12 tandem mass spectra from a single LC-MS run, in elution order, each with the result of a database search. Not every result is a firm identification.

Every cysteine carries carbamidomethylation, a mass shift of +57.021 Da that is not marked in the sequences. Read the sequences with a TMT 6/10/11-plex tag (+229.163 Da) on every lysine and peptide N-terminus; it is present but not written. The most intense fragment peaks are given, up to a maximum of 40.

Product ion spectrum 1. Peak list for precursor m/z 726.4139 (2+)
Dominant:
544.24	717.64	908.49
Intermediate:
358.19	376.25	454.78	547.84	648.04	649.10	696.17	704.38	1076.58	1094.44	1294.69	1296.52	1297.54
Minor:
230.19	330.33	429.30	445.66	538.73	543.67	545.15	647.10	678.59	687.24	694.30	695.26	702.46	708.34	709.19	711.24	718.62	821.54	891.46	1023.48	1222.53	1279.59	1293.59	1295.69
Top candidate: QADSTSTRK
How sure: high, 99%
Calculated mass: 1450.8146 Da
Measured neutral mass: 1450.813 Da
Marked peaks:
* 376.25 = y1+
* 821.54 = y5+
* 908.49 = y6+
* 454.78 = y6++
* 1023.48 = y7+
* 1094.44 = y8+
* 547.84 = y8++
* 358.19 = b1+
* 429.30 = b2+
* 544.24 = b3+
* 702.46 = y4-H2O+
* 891.46 = y6-NH3+
* 330.33 = a1+
* 704.38 = a5+
* 1076.58 = b8+ or y8-H2O+
* 717.64 = p-H2O++
* 545.15 = b3+ isotope

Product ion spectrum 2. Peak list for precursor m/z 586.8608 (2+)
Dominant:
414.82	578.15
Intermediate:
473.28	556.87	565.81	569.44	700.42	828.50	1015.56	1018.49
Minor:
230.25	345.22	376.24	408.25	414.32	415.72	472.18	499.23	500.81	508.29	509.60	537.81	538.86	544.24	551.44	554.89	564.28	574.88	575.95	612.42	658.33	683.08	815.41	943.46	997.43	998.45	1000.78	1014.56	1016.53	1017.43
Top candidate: DGAARPK
How sure: high, 98%
Calculated mass: 1171.7079 Da
Measured neutral mass: 1171.707 Da
Marked peaks:
* 376.24 = y1+
* 828.50 = y6+
* 414.82 = y6++
* 345.22 = b1+
* 544.24 = b4+
* 612.42 = y3-NH3+
* 473.28 = b3+ or y2+
* 700.42 = y4+ or b5+
* 578.15 = p-H2O++

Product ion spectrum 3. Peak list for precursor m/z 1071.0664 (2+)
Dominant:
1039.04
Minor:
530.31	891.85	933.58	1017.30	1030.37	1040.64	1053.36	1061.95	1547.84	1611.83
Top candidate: ERAM(+15.99)STTSVTSSQPGK
How sure: low, 60%
Measured neutral mass: 2140.118 Da
Marked peaks:
* 530.31 = y3+
* 933.58 = y7+
* 1611.83 = b13+

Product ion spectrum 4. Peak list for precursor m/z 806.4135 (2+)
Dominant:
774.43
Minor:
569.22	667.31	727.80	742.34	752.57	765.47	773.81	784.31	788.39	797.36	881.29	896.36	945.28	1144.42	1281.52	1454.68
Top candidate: THTM(+15.99)GGDFSGK
How sure: high, 99%
Calculated mass: 1610.8128 Da
Measured neutral mass: 1610.812 Da
Marked peaks:
* 667.31 = y4+
* 569.22 = b3+
* 945.28 = b7+
* 765.47 = y5-NH3+
* 797.36 = p-H2O++

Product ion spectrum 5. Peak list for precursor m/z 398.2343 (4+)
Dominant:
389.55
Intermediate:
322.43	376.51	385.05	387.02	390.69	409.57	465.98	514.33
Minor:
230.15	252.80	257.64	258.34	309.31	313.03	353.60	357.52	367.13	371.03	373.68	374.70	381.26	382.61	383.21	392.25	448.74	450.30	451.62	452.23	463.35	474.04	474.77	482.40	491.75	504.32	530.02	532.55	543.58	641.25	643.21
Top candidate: FHESSRLQK
How sure: high, 98%
Calculated mass: 1588.9091 Da
Measured neutral mass: 1588.908 Da
Marked peaks:
* 376.51 = y1+
* 504.32 = y2+
* 514.33 = b2+
* 322.43 = b3++
* 409.57 = b5++
* 530.02 = y7-H2O++

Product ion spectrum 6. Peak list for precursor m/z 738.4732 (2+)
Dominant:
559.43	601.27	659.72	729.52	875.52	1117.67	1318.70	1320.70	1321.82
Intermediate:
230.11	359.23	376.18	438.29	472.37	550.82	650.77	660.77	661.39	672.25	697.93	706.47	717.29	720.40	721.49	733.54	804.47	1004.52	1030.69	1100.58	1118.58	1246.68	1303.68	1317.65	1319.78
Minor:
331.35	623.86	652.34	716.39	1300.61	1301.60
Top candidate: ELEAAKK
How sure: high, 99%
Calculated mass: 1474.9328 Da
Measured neutral mass: 1474.932 Da
Marked peaks:
* 376.18 = y1+
* 733.54 = y2+
* 804.47 = y3+
* 875.52 = y4+
* 438.29 = y4++
* 1004.52 = y5+
* 1117.67 = y6+
* 559.43 = y6++
* 359.23 = b1+
* 472.37 = b2+
* 601.27 = b3+
* 672.25 = b4+
* 1100.58 = b6+
* 716.39 = y2-NH3+
* 729.52 = p-H2O++
* 1118.58 = y6+ isotope

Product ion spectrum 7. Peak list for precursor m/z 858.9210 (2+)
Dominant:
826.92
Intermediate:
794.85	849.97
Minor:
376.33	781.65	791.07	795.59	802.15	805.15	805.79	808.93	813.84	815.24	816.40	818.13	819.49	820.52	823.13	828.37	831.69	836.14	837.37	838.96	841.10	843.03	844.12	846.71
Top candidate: SM(+15.99)ENIM(+15.99)EMNK
How sure: very low, 30%
Close rivals: SM(+15.99)ENIMEM(+15.99)NK - very low, 20%; SMENIM(+15.99)EM(+15.99)NK - very low, 5%
Measured neutral mass: 1715.827 Da
Marked peaks under the best match:
* 849.97 = p-H2O++

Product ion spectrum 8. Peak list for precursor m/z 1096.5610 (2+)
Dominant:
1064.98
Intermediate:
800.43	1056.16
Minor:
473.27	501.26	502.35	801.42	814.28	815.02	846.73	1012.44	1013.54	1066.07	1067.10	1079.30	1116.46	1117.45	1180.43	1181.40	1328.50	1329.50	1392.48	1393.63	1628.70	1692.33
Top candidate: VGDAQGM(+15.99)FEPDGGGRPK
How sure: fairly high, 90%
Calculated mass: 2191.1097 Da
Measured neutral mass: 2191.107 Da
Marked peaks:
* 800.43 = y6+
* 1012.44 = y8+
* 846.73 = y14++
* 501.26 = b3+
* 1180.43 = b9+
* 1392.48 = b11+
* 502.35 = b3+ isotope
* 801.42 = y6+ isotope

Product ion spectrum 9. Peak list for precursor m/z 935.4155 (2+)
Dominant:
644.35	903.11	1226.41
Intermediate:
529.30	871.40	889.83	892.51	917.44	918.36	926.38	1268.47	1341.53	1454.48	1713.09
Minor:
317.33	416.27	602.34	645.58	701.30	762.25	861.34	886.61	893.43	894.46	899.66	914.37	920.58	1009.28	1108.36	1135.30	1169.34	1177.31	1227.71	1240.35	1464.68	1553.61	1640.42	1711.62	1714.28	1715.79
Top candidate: SVLDGCSCCPVCAR
How sure: high, 99%
Calculated mass: 1868.8204 Da
Measured neutral mass: 1868.816 Da
Marked peaks:
* 602.34 = y5+
* 762.25 = y6+
* 1009.28 = y8+
* 1169.34 = y9+
* 1226.41 = y10+
* 1341.53 = y11+
* 1454.48 = y12+
* 1553.61 = y13+
* 317.33 = b1+
* 416.27 = b2+
* 529.30 = b3+
* 644.35 = b4+
* 701.30 = b5+
* 861.34 = b6+
* 1108.36 = b8+
* 1268.47 = b9+
* 1464.68 = b11+
* 920.58 = a7+
* 1240.35 = a9+
* 926.38 = p-H2O++

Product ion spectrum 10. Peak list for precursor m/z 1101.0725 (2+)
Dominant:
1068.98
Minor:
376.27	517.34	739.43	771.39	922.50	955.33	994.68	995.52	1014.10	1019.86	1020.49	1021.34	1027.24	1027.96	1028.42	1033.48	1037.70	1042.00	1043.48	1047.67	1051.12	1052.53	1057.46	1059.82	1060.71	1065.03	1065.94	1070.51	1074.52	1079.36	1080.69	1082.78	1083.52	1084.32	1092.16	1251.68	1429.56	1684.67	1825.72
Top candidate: TTPLEGTSEM(+15.99)AVTFDK
How sure: low, 60%
Measured neutral mass: 2200.130 Da
Marked peaks:
* 376.27 = y1+
* 739.43 = y4+
* 771.39 = b5+
* 1825.72 = b15+

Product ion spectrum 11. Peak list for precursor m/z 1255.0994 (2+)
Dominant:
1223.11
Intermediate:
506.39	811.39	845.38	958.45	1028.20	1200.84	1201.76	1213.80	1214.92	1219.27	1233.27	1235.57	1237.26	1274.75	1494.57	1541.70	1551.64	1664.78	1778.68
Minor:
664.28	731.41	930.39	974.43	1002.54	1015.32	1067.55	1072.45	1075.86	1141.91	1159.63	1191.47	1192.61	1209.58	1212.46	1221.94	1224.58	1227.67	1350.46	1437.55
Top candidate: EFPQNLGGSDTCYFCQK
How sure: high, 99%
Calculated mass: 2508.1819 Da
Measured neutral mass: 2508.184 Da
Marked peaks:
* 664.28 = y3+
* 811.39 = y4+
* 974.43 = y5+
* 1235.57 = y7+
* 1350.46 = y8+
* 1437.55 = y9+
* 1494.57 = y10+
* 1551.64 = y11+
* 1664.78 = y12+
* 1778.68 = y13+
* 1002.54 = y15++
* 1075.86 = y16++
* 506.39 = b2+
* 731.41 = b4+
* 845.38 = b5+
* 958.45 = b6+
* 1015.32 = b7+
* 1072.45 = b8+
* 1159.63 = b9+
* 1274.75 = b10+
* 930.39 = a6+

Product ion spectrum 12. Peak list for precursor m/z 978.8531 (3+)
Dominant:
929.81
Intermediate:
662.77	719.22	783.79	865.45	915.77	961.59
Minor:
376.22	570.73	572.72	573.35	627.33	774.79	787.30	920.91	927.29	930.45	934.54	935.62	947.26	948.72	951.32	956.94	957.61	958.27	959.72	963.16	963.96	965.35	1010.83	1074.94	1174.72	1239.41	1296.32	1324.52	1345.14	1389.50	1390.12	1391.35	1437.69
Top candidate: DLESLQTAEQSLMDLQERLEK
How sure: fairly high, 90%
Calculated mass: 2933.5421 Da
Measured neutral mass: 2933.537 Da
Marked peaks:
* 376.22 = y1+
* 572.72 = y7++
* 1010.83 = y15++
* 1174.72 = y18++
* 783.79 = y18+++
* 1239.41 = y19++
* 915.77 = y13-H2O++ or b6+

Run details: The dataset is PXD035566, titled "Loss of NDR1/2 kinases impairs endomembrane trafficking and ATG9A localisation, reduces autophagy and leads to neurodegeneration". The sample was prepared from Mus musculus. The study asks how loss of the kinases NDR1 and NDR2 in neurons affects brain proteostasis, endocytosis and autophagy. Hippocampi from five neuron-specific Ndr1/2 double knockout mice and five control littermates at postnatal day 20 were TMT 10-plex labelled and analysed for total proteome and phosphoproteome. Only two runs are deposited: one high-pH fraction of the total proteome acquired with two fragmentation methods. Recorded for this sample: strain: C57BL/6J background; material: hippocampus; time: postnatal day 20; extract: total proteome (phospho-enrichment flow-through), high-pH reversed-phase fraction; tmt mix: 5 control and 5 Ndr1/2 double knockout hippocampi; fraction: high-pH fraction 4. Enzymatic digestion was performed using trypsin. Instrument: Orbitrap Eclipse; fragmentation: CID. Fragment tolerance: 0.5 m/z.